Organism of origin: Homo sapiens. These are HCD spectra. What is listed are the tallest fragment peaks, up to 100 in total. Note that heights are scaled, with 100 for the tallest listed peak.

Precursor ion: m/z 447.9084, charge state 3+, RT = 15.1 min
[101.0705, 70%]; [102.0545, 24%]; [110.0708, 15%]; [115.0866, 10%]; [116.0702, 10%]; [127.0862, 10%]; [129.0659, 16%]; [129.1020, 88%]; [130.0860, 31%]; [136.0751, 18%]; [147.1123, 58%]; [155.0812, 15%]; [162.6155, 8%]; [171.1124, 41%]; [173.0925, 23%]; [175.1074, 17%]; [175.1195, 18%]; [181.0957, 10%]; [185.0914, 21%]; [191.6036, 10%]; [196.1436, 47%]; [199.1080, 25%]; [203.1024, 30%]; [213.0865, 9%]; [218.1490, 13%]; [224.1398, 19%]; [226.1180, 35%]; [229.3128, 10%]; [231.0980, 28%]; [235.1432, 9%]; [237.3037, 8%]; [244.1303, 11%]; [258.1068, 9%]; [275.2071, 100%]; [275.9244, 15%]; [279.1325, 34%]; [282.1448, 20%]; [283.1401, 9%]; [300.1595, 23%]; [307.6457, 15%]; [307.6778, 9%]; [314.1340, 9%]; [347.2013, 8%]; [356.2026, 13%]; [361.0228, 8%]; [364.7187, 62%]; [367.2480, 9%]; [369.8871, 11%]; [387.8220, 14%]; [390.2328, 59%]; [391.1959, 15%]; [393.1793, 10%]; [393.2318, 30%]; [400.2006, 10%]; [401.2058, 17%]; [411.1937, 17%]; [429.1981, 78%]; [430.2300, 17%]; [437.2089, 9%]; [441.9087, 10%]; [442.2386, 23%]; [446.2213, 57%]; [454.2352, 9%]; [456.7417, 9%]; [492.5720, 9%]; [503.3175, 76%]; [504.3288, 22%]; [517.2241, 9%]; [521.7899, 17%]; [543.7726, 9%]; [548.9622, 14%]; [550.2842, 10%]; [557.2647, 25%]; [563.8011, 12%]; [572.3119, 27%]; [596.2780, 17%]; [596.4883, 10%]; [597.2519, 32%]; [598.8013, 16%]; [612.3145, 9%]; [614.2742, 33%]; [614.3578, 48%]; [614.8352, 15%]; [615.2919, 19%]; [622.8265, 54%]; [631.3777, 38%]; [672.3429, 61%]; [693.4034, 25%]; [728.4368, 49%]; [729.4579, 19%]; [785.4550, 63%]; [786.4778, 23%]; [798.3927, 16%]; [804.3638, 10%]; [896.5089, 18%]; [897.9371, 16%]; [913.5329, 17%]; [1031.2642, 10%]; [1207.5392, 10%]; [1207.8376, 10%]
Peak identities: 147.1123 -> y1; 275.2071 -> y2; 390.2328 -> y3; 503.3175 -> y4; 631.3777 -> y5; 728.4368 -> y6; 364.7187 -> y6++; 785.4550 -> y7; 393.2318 -> y7++; 521.7899 -> y9++; 572.3119 -> y10++; 622.8265 -> y11++; 199.1080 -> b2; 300.1595 -> b3; 429.1981 -> b4; 557.2647 -> b5; 614.2742 -> b6; 129.1020 -> y1-H2O; 130.0860 -> y1-NH3; 614.3578 -> y5-NH3; 307.6778 -> y5-NH3++; 356.2026 -> y6-NH3++; 563.8011 -> y10-NH3++; 181.0957 -> b2-H2O; 282.1448 -> b3-H2O; 411.1937 -> b4-H2O; 596.2780 -> b6-H2O; 597.2519 -> b6-NH3; 171.1124 -> a2; 401.2058 -> a4; 441.9087 -> precursor-H2O+++; 127.0862 -> int. GP-CO; 155.0812 -> int. GP; 175.1074 -> int. TT-CO; 185.0914 -> int. TT-H2O; 203.1024 -> int. TT; 213.0865 -> int. TE-H2O; 226.1180 -> int. PQ; 231.0980 -> int. TE; 244.1303 -> int. DK; 258.1068 -> int. EQ; 283.1401 -> int. QGP; 101.0705 -> imm. Q; 102.0545 -> imm. E
ID: PTTEQGPQIDKK (90%)
Molecular formula: C57H96N16O21; Error: +7.3 ppm; Share of listed intensity explained: 62%; Bond coverage: 11 of 11; Taxon: Homo sapiens; Residues the ladder does not order: none